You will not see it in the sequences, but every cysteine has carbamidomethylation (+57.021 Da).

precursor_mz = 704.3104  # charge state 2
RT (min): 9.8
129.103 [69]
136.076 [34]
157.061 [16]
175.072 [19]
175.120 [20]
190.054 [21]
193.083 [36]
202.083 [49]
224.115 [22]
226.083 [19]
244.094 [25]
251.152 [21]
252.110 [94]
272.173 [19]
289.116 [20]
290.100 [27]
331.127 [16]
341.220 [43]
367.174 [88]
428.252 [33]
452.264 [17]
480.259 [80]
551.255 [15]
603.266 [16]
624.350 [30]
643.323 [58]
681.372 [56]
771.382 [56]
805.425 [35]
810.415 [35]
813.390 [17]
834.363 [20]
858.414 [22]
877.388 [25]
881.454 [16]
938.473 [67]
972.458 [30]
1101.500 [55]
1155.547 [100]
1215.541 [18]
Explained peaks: y2 = 193.083; b3 = 367.174; b4 = 480.259; b5 = 643.323; b6 = 771.382; b7 = 858.414; b8 = 972.458; b9 = 1101.500; b9^2 = 551.255; b10 = 1215.541; y2-H2O = 175.072; y3-H2O = 289.116; y3-NH3 = 290.100; a4 = 452.264; int(SNE) = 331.127; imm Y = 136.076
Rank 1: TQHLYQSNENSS
Reliability: almost certain, 99%
Calculated mass: 1406.6062 Da
Mass error: +0.0 ppm
Species: Homo sapiens
Order not shown by the fragments: T1-H3

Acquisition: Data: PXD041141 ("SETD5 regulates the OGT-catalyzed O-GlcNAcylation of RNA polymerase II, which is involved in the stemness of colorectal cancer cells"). Organism: Homo sapiens. Conditions of this sample: strain: HEK293T; material: cells, anti-FLAG immunoprecipitate (SETD5 gel band); genotype: Flag-SETD5 and OGT overexpression; treatment: Thiamet-G (OGA inhibitor); extract: anti-FLAG immunoprecipitation, in-gel tryptic digest. Digestion: trypsin. Fragment spectra were generated by HCD and measured on Orbitrap Fusion Lumos.